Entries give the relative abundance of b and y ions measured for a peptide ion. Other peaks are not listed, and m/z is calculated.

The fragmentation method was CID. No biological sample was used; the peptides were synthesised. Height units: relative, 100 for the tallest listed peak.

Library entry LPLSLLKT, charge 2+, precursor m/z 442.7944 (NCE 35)
-----
386.252/100% (y7++)
674.445/34% (y6+)
637.428/28% (b6+)
765.523/28% (b7+)
561.361/21% (y5+)
771.497/21% (y7+)
211.144/13% (b2+)
383.265/11% (b7++)
524.344/10% (b5+)
248.160/9% (y2+)
324.228/9% (b3+)
411.260/7% (b4+)
337.726/6% (y6++)
361.245/4% (y3+)
474.329/4% (y4+)
-----

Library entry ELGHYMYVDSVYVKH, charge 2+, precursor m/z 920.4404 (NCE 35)
-----
842.906/100% (b14++)
732.404/58% (y6+)
799.377/51% (y13++)
1684.804/48% (b14+)
1240.603/47% (y10+)
1109.563/44% (y9+)
1556.709/42% (b13+)
1108.477/37% (b9+)
855.919/35% (y14++)
1403.666/35% (y11+)
847.431/33% (y7+)
894.381/32% (b7+)
546.303/27% (y4+)
1294.577/26% (b11+)
770.866/21% (y12++)
600.278/20% (b5+)
731.318/20% (b6+)
946.499/19% (y8+)
993.450/19% (b8+)
1457.641/19% (b12+)
1195.509/17% (b10+)
437.214/10% (b4+)
729.324/10% (b12++)
645.372/9% (y5+)
778.858/9% (b13++)
284.172/6% (y2+)
1540.725/6% (y12+)
598.258/5% (b10++)
620.805/5% (y10++)
383.240/4% (y3+)
497.229/4% (b8++)
702.337/4% (y11++)
473.753/2% (y8++)
1597.747/2% (y13+)
-----

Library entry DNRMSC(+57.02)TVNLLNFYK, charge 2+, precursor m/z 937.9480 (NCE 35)
-----
880.435/100% (y14++)
1304.609/14% (b11+)
783.364/9% (b13++)
911.499/8% (y7+)
1191.525/8% (b10+)
1418.651/8% (b12+)
1565.720/8% (b13+)
964.398/7% (b8+)
571.287/6% (y4+)
684.372/5% (y5+)
1078.440/5% (b9+)
865.329/4% (b7+)
1728.783/4% (b14+)
310.176/3% (y2+)
457.245/3% (y3+)
596.266/3% (b10++)
797.456/3% (y6+)
823.413/2% (y13++)
1358.677/2% (y11+)
1489.718/2% (y12+)
517.219/1% (b4+)
604.251/1% (b5+)
764.281/1% (b6+)
1010.567/1% (y8+)
1271.645/1% (y10+)
-----

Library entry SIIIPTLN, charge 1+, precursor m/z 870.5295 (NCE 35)
-----
444.245/100% (y4+)
738.476/35% (b7+)
427.292/15% (b4+)
557.329/15% (y5+)
625.392/12% (b6+)
670.413/5% (y6+)
314.207/3% (b3+)
-----